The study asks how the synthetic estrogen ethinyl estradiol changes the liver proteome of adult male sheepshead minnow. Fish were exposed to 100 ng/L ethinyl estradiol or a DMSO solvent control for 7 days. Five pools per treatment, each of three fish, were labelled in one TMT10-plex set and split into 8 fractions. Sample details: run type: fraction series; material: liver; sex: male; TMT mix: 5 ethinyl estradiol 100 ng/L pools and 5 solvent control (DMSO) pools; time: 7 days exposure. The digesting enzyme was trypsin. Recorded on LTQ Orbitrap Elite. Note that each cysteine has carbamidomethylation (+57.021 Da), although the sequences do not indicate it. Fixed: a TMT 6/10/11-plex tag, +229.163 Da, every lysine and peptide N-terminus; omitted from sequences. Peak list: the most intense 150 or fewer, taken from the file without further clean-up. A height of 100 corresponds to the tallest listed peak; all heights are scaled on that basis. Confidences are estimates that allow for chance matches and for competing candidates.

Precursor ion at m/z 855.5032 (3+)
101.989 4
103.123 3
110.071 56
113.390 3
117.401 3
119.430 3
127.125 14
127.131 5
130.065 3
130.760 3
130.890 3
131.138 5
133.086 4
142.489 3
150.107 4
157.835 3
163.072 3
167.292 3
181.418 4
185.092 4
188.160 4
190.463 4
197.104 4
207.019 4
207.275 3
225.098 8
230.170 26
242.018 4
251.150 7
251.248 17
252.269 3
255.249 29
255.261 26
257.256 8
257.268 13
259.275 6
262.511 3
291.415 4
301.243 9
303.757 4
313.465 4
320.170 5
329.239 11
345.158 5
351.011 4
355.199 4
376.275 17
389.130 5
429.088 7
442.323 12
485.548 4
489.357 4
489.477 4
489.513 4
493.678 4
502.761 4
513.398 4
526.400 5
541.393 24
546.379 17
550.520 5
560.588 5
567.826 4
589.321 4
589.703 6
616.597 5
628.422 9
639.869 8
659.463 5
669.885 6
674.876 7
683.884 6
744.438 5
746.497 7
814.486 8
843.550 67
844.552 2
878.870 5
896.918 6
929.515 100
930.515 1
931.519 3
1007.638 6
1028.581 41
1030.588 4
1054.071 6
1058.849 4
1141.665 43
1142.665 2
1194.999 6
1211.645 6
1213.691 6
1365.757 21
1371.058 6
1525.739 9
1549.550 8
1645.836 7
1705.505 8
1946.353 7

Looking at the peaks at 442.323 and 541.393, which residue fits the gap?
The spacing of 99.070 matches valine (V), whose residue mass is 99.068.

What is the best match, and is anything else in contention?
VLVSADDVLHSWAVPSLGIK
Estimated probability: 0.99

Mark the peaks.
376.275 (y1+); 489.357 (y2+); 546.379 (y3+); 659.463 (y4+); 746.497 (y5+); 843.550 (y6+); 329.239 (b1+); 442.323 (b2+); 541.393 (b3+); 628.422 (b4+); 814.486 (b6+); 929.515 (b7+); 1028.581 (b8+); 1141.665 (b9+); 639.869 (b10++); 1365.757 (b11+); 301.243 (a1+); 513.398 (a3+); 185.092 (int PS); 197.104 (int HS-CO); 225.098 (int HS); 251.150 (int LH); 345.158 (int SWA); 355.199 (int AVPS); 389.130 (int SADD); 110.071 (H immonium); 230.170 (intact tag); 127.125 (tag reporter); 127.131 (tag reporter); 131.138 (tag reporter); 844.552 (y6+ isotope); 930.515 (b7+ isotope); 1142.665 (b9+ isotope)

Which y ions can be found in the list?
y1, y2, y3, y4, y5 and y6.

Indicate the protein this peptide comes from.
Cytochrome c oxidase subunit 2 (COX2, A0A0N9LUI6), residues 152 to 171.

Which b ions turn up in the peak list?
b1, b2, b3, b4, b6, b7, b8, b9, b10 and b11.

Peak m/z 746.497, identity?
The signal at m/z 746.497 corresponds to y5+, namely the last 5 residues (SLGIK), charge 1+.